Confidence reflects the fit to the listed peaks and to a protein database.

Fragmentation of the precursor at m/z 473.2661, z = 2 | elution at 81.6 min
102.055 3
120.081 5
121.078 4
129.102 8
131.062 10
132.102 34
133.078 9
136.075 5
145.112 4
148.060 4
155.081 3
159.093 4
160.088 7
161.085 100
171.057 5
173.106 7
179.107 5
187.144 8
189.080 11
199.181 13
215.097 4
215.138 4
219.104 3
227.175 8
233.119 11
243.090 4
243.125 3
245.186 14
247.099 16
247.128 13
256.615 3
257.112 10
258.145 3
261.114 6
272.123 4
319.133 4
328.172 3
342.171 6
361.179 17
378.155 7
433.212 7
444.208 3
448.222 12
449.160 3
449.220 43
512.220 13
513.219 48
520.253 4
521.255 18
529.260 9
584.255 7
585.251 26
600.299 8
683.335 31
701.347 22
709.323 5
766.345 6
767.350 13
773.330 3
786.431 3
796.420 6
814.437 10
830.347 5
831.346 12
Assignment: KEAAEATLL (firm, 99%)
Chemical formula: C41H72N10O15; Calculated mass: 944.5179 Da; Error: -0.2 ppm; Bonds covered: 5 of 8; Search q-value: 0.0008; Observed mass: 944.518 Da; Order not fixed by the main ion series: K1-E2, A3-E5
Assignments: 102.055 immonium E, 132.102 y1+, 227.175 y2-H2O+, 245.186 y2+, 258.145 b2+, 272.123 internal EAA, 342.171 b7-H2O++, 529.260 b5+, 600.299 b6+, 683.335 b7-H2O+, 701.347 b7+, 786.431 a8+, 796.420 b8-H2O+, 814.437 b8+

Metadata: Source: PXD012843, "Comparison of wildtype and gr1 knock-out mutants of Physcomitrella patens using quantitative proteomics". Source organism: Physcomitrium patens. Conditions of this sample: material: protonema; treatment: low light; mixed genotypes: wild type background (plastid roGFP2 sensor line) and gr1 knockout. Protease used: trypsin. Acquired on Q Exactive with HCD.